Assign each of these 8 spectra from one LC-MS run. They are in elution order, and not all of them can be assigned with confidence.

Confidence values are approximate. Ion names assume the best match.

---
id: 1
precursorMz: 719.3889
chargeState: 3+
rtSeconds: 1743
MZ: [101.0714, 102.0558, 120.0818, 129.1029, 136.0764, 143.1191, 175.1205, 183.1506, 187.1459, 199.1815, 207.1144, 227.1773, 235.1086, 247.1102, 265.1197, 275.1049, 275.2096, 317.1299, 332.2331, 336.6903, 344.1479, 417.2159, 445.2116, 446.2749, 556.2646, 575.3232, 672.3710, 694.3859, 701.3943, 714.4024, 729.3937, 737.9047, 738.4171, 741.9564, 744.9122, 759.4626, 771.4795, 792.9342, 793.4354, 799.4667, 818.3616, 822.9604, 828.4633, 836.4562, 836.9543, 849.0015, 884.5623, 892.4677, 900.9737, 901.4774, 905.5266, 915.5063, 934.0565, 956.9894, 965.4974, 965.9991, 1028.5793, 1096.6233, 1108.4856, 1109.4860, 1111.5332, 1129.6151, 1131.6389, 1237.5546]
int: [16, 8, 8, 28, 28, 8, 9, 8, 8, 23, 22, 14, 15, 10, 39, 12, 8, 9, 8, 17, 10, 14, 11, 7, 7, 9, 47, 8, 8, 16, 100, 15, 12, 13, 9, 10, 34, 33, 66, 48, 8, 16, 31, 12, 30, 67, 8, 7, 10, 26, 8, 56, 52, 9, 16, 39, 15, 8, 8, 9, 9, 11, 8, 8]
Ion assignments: y1 +R (175.1205), y9 (1028.5793), y10 +T (1129.6151), y15 2+ (792.9342), y16 2+ +S (836.4562), y17 2+ +E (900.9737), y18 2+ +E (965.4974), b2 +LL (227.1773), y6-NH3 (672.3710), y6-NH3 2+ (336.6903), y17-NH3 2+ (892.4677), y18-NH3 2+ (956.9894), a2 (199.1815), immonium E (102.0558)
Proposed peptide: LLEESPSSAITPELRLGMGR
Confidence: probable, 90%
Modifications: none | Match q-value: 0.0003 | Residues the ladder does not order: P6-I10, P12-G19
Apparently also in the isolation window: GMQATNTGGPITISVGPETLGR (3+), giving b3 (317.1299), y4 (446.2749), y5 (575.3232), y7 (729.3937), y8 (828.4633)

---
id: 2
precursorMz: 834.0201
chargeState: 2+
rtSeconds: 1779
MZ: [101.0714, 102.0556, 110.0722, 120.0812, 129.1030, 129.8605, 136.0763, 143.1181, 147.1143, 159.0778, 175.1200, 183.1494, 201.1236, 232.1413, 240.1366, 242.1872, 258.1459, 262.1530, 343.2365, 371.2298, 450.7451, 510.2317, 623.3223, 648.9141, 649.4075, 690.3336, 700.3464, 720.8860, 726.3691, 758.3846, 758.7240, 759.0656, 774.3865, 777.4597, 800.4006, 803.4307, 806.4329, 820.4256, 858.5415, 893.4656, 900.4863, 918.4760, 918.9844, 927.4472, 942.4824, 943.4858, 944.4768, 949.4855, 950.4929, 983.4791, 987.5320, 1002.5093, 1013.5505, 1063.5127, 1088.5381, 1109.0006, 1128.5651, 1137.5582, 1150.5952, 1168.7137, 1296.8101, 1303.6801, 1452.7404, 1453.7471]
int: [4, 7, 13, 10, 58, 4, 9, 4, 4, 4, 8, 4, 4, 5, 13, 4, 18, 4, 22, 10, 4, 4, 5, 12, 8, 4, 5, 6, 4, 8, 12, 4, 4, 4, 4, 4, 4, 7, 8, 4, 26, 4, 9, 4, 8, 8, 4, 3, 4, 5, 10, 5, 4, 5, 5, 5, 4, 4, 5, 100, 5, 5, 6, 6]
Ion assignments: y1 +R (175.1200), y8 (858.5415), y11 +PNV (1168.7137), y12 +K (1296.8101), y12 2+ (648.9141), y15 2+ +SGL (777.4597), b2 +LS (201.1236), b3 +G (258.1459), b4 +L (371.2298), b3-H2O (240.1366), a4 (343.2365)
Proposed peptide: LSGLKPNVSVLVATIR
Confidence: probable, 90%
Modifications: none | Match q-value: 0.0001 | Residues the ladder does not order: P6-V8, S9-I15

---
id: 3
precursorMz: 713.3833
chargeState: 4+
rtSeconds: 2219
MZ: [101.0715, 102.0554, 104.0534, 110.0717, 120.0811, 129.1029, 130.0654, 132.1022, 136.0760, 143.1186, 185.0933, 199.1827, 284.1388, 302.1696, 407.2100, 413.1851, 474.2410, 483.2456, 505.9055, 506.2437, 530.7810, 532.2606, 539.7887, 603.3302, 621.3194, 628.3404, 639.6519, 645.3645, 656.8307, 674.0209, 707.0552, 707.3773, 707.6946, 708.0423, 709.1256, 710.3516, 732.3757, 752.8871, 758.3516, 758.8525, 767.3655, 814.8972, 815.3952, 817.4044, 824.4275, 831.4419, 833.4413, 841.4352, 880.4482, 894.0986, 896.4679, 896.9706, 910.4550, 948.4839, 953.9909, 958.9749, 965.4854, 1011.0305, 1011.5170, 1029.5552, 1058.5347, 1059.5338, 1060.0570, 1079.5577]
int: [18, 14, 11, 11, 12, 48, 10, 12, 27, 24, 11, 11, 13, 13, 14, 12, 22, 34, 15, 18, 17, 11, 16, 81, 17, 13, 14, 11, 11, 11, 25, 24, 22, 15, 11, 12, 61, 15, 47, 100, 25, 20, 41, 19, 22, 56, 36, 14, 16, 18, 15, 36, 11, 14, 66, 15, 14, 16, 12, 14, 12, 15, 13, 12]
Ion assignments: y3 +TMR (407.2100), y5 +PV (603.3302), y5 2+ (302.1696), y6 +E (732.3757), y7 +V (831.4419), b16 2+ (896.9706), b17 2+ +N (953.9909), b18 3+ +L (674.0209), b19 2+ +V (1060.0570), b19 3+ (707.0552), b8-NH3 (841.4352), b15-NH3 2+ (824.4275), a2 (199.1827), p-NH3 4+ (709.1256), immonium Q (101.0715), immonium E (102.0554), immonium M (104.0534), immonium F (120.0811)
Proposed peptide: LLSEKDATAIRGFFDQNLVEPVTMR
Confidence: probable, 90%
Modifications: none | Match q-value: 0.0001 | Residues the ladder does not order: L1-Q16, P21-V22, T23-R25

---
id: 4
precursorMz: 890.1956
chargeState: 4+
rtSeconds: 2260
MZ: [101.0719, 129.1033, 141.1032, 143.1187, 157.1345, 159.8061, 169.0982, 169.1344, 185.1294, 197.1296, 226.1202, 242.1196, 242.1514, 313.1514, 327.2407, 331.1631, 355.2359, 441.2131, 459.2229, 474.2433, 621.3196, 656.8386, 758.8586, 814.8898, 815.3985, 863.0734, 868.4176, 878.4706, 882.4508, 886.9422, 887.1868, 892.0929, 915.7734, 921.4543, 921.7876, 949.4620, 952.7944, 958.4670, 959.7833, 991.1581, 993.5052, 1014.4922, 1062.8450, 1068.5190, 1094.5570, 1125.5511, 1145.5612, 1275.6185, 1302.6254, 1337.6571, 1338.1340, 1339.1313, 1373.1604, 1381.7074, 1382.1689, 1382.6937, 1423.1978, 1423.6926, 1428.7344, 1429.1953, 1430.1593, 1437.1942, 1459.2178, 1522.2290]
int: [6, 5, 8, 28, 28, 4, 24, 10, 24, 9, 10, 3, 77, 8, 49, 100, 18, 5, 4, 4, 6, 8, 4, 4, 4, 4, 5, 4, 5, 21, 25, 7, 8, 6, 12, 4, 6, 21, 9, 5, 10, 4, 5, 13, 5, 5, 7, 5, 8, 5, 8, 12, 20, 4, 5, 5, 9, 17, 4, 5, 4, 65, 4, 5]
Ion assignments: y4 (331.1631), y5 +Q (459.2229), y30 3+ (1068.5190), b2 +AL (185.1294), b3 +G (242.1514), b4 +I (355.2359), y4-H2O (313.1514), y5-H2O (441.2131), y27-NH3 2+ (1430.1593), b16-H2O 2+ (921.4543), a2 (157.1345), a4 (327.2407), PAG internal (226.1202), immonium Q (101.0719)
Proposed peptide: ALGIPVMDEDEFSRWLAGRAKETAPSEAAQPAGS
Confidence: possible, 60%

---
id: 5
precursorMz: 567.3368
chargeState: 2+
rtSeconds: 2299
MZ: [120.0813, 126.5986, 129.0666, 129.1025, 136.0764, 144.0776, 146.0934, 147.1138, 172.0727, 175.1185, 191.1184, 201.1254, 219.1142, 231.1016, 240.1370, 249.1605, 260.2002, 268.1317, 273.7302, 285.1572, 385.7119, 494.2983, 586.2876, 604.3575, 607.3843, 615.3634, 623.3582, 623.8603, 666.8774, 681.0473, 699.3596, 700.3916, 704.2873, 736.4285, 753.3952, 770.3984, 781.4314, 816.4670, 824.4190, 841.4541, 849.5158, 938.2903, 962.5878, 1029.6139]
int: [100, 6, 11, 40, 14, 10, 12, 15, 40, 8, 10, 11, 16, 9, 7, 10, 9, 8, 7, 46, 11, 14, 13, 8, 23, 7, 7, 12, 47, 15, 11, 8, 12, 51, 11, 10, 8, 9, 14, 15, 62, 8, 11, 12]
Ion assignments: y1 +K (147.1138), y2 +L (260.2002), y4 +SF (494.2983), y5 +L (607.3843), y6 +E (736.4285), y7 +L (849.5158), b2 +NG (172.0727), b3 +L (285.1572), y1-H2O (129.1025), b3-NH3 (268.1317), a2 (144.0776), LS internal (201.1254), immonium F (120.0813)
Proposed peptide: NGLLELSFLK
Confidence: confident, 99%
Modifications: none | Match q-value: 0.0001 | Residues the ladder does not order: N1-G2, S7-F8

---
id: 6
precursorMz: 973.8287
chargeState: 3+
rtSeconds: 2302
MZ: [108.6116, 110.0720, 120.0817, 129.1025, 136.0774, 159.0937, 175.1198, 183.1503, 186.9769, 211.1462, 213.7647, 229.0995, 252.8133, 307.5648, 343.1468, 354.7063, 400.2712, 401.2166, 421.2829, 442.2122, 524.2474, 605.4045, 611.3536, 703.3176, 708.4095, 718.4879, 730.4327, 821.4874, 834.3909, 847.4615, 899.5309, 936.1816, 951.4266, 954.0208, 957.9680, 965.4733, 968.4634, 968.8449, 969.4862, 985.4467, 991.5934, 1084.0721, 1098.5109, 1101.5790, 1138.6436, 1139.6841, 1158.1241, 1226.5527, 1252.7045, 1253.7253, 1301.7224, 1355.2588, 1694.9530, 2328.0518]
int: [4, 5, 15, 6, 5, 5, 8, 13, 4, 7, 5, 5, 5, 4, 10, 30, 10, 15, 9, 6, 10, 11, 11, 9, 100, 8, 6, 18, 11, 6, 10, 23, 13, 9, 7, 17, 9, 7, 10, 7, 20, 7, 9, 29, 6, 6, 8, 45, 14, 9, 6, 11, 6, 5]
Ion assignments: y1 +R (175.1198), y3 +PE (401.2166), y5 +PL (611.3536), y6 +P (708.4095), y6 2+ (354.7063), y7 +L (821.4874), y9 +GL (991.5934), y10 +F (1138.6436), y11 +N (1252.7045), y15 2+ (847.4615), b5 (524.2474), b9 (951.4266), b11 +FQ (1226.5527), b15 2+ (834.3909), LP-CO internal (183.1503), LP internal (211.1462), PM internal (229.0995), PMN internal (343.1468), LLPP internal (421.2829), PMNV internal (442.2122), immonium H (110.0720), immonium F (120.0817)
Proposed peptide: HLEGSPSQDFQPMNVNFGLLPPLPER
Confidence: probable, 90%
Modifications: none | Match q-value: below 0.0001 | Residues the ladder does not order: H1-S5, P6-D9, F10-Q11, P12-V15, G18-L19, P22-L23, P24-E25

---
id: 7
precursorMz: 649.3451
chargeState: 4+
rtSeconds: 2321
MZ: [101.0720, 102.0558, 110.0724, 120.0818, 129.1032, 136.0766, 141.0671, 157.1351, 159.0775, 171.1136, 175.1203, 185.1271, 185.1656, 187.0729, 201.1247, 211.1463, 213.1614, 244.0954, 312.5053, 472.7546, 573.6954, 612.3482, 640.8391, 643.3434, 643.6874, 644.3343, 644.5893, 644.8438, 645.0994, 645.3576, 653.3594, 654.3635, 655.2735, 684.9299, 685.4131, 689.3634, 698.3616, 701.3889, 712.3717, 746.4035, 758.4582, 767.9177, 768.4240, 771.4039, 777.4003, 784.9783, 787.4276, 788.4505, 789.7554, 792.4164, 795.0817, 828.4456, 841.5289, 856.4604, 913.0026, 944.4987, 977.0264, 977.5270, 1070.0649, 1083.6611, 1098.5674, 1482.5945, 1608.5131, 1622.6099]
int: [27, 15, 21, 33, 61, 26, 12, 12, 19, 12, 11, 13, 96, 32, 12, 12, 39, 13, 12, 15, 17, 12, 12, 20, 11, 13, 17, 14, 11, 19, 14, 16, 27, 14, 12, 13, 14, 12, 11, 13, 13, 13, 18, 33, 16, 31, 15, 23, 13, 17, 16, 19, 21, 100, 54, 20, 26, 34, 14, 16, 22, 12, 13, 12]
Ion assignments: y13 2+ (771.4039), y15 2+ +GI (856.4604), y16 2+ +L (913.0026), y17 2+ +Q (977.0264), y19 2+ +GE (1070.0649), y20 2+ +G (1098.5674), b2 +LV (213.1614), y1-H2O (129.1032), a2 (185.1656), p-H2O 4+ (644.8438), GEG internal (244.0954), immonium Q (101.0720), immonium E (102.0558), immonium H (110.0724), p-H2O 4+ iso1 (645.0994), y17 2+ iso1 (977.5270)
Proposed peptide: LVGEGGEQLGIMQVRDALHLAMEK
Confidence: probable, 90%
Modifications: none | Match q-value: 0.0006 | Residues the ladder does not order: L1-V2, G3-E4, G6-E7, G10-I11, M12-K24

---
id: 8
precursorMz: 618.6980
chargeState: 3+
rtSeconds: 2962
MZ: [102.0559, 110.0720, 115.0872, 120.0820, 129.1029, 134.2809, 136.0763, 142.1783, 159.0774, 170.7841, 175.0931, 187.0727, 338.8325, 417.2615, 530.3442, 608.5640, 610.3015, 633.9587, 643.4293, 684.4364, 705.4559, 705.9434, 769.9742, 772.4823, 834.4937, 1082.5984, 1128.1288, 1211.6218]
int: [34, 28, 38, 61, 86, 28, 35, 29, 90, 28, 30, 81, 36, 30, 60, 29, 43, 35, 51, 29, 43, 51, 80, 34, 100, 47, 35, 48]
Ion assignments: y4 (417.2615), y5 +I (530.3442), y6 +I (643.4293), y7 +E (772.4823), y13 2+ (705.4559), y14 2+ +E (769.9742), y15 2+ +E (834.4937), b2 +DA (187.0727), b10 (1082.5984), b11 +E (1211.6218), y1-H2O (129.1029), a2 (159.0774), immonium E (102.0559)
Proposed peptide: DAEEALRLALEIIGRGK
Confidence: probable, 90%
Modifications: none | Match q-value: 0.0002 | Residues the ladder does not order: D1-A2, A5-L10, G14-K17

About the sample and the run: Sample organism: Acididesulfobacillus acetoxydans. Sample conditions: strain: DSM 29876; material: cells; medium: anoxic basal medium with glycerol and yeast extract; time: mid-exponential phase; treatment: sulfate as electron acceptor (20 mM sulfate). Digestion of the proteins employed trypsin. Recorded with HCD fragmentation (instrument: Orbitrap Exploris 480).